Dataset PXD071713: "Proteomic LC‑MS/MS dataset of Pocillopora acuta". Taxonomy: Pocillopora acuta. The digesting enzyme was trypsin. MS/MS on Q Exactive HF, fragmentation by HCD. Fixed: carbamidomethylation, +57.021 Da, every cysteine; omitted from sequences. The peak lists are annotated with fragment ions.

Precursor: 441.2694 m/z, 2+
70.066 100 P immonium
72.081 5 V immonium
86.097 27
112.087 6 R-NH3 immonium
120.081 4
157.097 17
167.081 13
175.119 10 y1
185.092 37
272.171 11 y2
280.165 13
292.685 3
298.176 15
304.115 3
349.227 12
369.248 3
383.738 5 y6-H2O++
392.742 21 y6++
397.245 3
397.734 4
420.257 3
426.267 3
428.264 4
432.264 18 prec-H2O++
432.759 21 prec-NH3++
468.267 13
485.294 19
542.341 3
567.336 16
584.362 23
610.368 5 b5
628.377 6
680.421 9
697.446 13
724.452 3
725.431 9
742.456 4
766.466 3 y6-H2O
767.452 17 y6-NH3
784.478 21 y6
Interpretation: PERVKPR (0.55); else anything else (0.45)